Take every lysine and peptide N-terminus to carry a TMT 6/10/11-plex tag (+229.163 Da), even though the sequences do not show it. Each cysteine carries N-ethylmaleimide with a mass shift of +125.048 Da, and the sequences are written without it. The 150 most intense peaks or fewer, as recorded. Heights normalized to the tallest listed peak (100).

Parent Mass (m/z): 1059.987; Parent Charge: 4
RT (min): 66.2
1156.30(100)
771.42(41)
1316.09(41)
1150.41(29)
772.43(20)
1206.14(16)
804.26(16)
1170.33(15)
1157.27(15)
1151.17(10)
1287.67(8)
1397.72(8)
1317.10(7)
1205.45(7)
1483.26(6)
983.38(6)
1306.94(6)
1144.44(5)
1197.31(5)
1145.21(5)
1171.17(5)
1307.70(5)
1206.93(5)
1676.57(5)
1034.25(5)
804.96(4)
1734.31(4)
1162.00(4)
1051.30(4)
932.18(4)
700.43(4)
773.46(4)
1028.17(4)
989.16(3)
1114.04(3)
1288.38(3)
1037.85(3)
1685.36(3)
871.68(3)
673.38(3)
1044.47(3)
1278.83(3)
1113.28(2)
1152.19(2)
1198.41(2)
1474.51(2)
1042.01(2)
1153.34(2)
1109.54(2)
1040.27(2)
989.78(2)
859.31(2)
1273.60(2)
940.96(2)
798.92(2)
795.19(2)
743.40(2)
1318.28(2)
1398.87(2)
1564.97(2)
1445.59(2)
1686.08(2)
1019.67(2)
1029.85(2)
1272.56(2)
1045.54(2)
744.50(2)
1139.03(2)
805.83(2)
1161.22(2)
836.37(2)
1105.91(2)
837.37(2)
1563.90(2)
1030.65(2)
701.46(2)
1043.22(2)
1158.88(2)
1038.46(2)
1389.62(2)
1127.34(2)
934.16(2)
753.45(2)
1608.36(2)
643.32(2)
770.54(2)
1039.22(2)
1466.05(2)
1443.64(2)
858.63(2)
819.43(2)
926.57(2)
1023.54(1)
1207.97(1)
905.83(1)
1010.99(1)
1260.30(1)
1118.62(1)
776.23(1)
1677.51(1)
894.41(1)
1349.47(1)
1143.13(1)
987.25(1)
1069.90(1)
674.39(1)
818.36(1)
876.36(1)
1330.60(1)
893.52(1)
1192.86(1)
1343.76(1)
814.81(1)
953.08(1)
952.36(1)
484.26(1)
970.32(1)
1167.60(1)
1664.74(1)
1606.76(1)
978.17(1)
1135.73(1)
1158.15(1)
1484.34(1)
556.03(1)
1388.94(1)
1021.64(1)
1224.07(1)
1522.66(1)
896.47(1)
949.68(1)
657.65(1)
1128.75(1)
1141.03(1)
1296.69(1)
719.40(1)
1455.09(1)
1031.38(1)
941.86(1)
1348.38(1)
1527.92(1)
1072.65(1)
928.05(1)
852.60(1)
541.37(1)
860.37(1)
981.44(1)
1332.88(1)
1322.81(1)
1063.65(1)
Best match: AGLGDGAPPGSYGNYGYANTGYNACEEEN[+0.9840]DRLTESLR
How sure: unlikely
Runners-up: AGLGDGAPPGSYGNYGYANTGYN[+0.9840]ACEEENDRLTESLR, unlikely; AGLGDGAPPGSYGNYGYAN[+0.9840]TGYNACEEENDRLTESLR, unlikely
These differ only in where the modification sits.
Ion assignments (top candidate): 771.42 b7; 772.43 b7 isotope; 804.26 b15++ or y20+++; 1109.54 b11; 1150.41 y30-H2O+++; 1156.30 y30+++; 1170.33 y19++; 1206.14 y20++; 1287.67 y21++; 1316.09 y22++; 1397.72 y23++; 1483.26 y25++; 1685.36 y29++

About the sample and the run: Species sampled: Mus musculus. Proteolysis: trypsin. Instrument used: LTQ Orbitrap Velos. Fragmentation used: CID. MS2 resolution: low (0.5 m/z tolerance).